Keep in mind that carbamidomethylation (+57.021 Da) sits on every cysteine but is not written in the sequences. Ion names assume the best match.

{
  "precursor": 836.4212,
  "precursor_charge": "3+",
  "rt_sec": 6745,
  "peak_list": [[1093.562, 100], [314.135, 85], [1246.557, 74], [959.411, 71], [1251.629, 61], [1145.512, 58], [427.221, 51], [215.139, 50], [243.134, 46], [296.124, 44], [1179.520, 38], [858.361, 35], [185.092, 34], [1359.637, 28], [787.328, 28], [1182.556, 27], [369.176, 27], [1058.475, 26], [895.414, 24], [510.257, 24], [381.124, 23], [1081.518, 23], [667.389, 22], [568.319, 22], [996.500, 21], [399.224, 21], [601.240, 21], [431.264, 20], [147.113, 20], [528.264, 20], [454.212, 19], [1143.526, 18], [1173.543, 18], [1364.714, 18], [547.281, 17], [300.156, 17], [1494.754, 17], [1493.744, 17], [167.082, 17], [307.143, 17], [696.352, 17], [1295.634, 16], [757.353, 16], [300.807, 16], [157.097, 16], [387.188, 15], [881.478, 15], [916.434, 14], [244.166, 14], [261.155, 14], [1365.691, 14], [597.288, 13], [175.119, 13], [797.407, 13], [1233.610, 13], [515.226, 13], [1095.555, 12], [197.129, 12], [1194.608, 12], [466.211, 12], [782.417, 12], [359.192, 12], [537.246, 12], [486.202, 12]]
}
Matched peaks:
- 147.113: y1 +K
- 261.155: y3 +GG
- 431.264: y5 +GL
- 568.319: y6 +H
- 667.389: y7 +V
- 782.417: y8 +D
- 881.478: y9 +V
- 996.500: y10 +D
- 1093.562: y11 +P
- 547.281: y11^2
- 1194.608: y12 +T
- 1251.629: y13 +G
- 1364.714: y14 +I
- 1493.744: y15 +E
- 243.134: b2 +IE
- 300.156: b3 +G
- 387.188: b4 +S
- 1143.526: b11
- 1233.610: y13-H2O
- 1095.555: y22-H2O^2
- 369.176: b4-H2O
- 1295.634: b13-H2O
- 215.139: a2
- 359.192: a4
- 296.124: TPD-H2O internal
- 314.135: TPD internal
- 399.224: VEIG internal
- 486.202: PCVE internal
- 1494.754: y15 iso1
Best match: IEGSITGPCVEIGTPDVDVHGLGGK
Match probability: 99%
Molecular formula: C107H175N29O38S
Calculated mass: 2506.2374 Da
Error: +1.8 ppm
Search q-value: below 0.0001
Measured neutral mass: 2506.242 Da
Order not shown by the fragments: I1-E2, I5-V10, G21-L22

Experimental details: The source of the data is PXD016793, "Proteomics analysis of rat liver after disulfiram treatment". Sample: Rattus norvegicus. The sample: strain: Sprague-Dawley; material: liver; treatment: none (standard diet alone); dose: 0 mg/kg body weight; medium: standard diet; time: 12 weeks. Enzyme: trypsin. MS2 spectra: HCD, acquired on Q Exactive.